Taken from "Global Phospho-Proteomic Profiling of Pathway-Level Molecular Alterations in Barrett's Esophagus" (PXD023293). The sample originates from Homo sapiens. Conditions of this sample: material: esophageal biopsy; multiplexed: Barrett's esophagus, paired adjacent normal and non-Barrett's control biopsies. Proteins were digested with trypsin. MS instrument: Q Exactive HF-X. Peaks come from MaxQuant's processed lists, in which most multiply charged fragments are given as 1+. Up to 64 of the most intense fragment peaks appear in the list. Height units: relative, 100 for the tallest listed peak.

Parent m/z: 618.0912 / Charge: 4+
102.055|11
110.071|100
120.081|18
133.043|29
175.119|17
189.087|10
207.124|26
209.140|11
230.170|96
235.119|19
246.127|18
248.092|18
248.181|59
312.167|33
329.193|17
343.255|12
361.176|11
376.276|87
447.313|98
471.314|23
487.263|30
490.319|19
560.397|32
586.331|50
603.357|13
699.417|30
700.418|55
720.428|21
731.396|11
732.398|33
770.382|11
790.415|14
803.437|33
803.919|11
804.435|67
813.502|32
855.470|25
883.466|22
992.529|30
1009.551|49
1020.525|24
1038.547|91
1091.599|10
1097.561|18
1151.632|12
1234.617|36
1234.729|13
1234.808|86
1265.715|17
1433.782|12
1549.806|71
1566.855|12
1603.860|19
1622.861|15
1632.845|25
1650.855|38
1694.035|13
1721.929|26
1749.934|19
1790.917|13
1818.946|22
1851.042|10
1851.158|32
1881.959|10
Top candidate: SETK(tmt)DLLFRDDTVC(cam)LAK(tmt) (confidence 0.99)
Molecular formula: C102[13C]8H183N25[15N]2O34S | Error: +0.3 ppm | Intensity explained: 33% | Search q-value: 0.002 | Protein's organism: Homo sapiens | Stretches of unproven order: S1-D5, L7-D11
Assigned peaks: 102.055 immonium E, 120.081 immonium F, 133.043 immonium C(cam), 189.087 a2+, 230.170 cleaved tag, 329.193 b4-H2O++, 376.276 y1+, 447.313 y2+, 560.397 y3+, 720.428 y4+, 790.415 b5+, 1549.806 b11+, 1566.855 y11+, 1622.861 a12+, 1632.845 b12-H2O+, 1650.855 b12+, 1721.929 a13+, 1749.934 b13+